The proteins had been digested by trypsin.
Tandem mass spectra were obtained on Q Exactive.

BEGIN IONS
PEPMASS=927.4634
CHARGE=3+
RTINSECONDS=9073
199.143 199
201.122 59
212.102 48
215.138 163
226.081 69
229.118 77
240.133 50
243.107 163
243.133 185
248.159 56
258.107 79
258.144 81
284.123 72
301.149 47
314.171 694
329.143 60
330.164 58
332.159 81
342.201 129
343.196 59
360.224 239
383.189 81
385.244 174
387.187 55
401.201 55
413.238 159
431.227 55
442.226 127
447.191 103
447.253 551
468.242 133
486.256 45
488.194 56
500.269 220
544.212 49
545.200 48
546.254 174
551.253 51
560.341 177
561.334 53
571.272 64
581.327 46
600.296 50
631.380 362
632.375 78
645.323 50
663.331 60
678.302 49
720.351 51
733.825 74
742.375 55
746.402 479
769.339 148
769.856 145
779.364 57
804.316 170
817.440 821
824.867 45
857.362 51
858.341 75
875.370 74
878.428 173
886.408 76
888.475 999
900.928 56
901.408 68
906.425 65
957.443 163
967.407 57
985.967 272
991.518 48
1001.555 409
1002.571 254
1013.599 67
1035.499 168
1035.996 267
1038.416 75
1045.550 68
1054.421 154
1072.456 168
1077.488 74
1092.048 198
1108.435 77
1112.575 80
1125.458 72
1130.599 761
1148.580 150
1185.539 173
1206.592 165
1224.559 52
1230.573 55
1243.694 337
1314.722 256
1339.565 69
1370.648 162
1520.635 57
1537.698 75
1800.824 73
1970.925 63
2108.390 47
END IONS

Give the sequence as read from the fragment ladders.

The precursor at m/z 927.4634, charge 3+, has a neutral mass of 2779.368 Da.

Reading the y ions from the C-terminus, with water plus a proton (19.018) as the start:
y ion 360.224: +341.206 = a stretch of undetermined residues
y ion 447.253: +87.029 = S
y ion 560.341: +113.088 = L/I
y ion 631.380: +71.039 = A
y ion 746.402: +115.022 = D
y ion 817.440: +71.038 = A
y ion 888.475: +71.035 = A
y ion 1001.555: +113.080 = L/I
y ion 1130.599: +129.044 = E
y ion 1243.694: +113.095 = L/I
y ion 1314.722: +71.028 = A
Interval from the last y ion to the full peptide (MH+): 1465.65 = a stretch of undetermined residues

Reading from the N-terminal end, the b series starts at a proton (1.007):
b2 199.143: +198.136 = tentatively V + V
b3 314.171: +115.028 = D
b4 413.238: +99.067 = V
b5 500.269: +87.031 = S
b6 663.331: +163.062 = Y
b7 720.351: +57.020 = G
b ion 906.425: +186.074 = a gap that fits W, or A + D, or E + G (order open)
b ion 1077.488: +171.063 = a gap that fits G + N (order open)
b ion 1224.559: +147.071 = F
b ion 1537.698: +313.139 = a stretch of undetermined residues

From b 1224.559, y 1314.722 and the neutral mass: 242.10 = a gap that fits N + Q (order open)

Putting the steps together: [198.136]DVSYG[186.074][171.063]F[242.10]ALELAADALS[341.206]. This is not a full sequence. Read L as L or I.

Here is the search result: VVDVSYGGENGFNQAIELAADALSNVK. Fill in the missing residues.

198.136: VV, 198.137 by calculation
186.074: GE, 186.064 by calculation
171.063: NG, 171.064 by calculation
242.10: NQ, 242.102 by calculation
341.206: NVK, 341.206 by calculation
The whole peptide comes to 2779.366 Da, against 2779.368 measured.

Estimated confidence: 99%
Annotated peaks: 199.143 [b2] | 201.122 [int. LS] | 215.138 [int. IE-CO] | 243.107 [int. NQ] | 243.133 [int. IE] | 258.107 [int. AAD] | 301.149 [int. SNV] | 314.171 [b3] | 329.143 [int. AADA] | 343.196 [y3-NH3] | 360.224 [y3] | 385.244 [a4] | 387.187 [int. DALS] | 401.201 [int. VDVS] | 413.238 [b4] | 442.226 [int. QAIE] | 447.253 [y4] | 500.269 [b5] | 560.341 [y5] | 631.380 [y6] | 645.323 [b6-H2O] | 663.331 [b6] | 720.351 [b7] | 746.402 [y7] | 817.440 [y8] | 878.428 [a9] | 888.475 [y9] | 906.425 [b9] | 1001.555 [y10] | 1077.488 [b11] | 1112.575 [y11-H2O] | 1130.599 [y11] | 1224.559 [b12] | 1243.694 [y12] | 1314.722 [y13] | 1520.635 [b15-NH3] | 1537.698 [b15]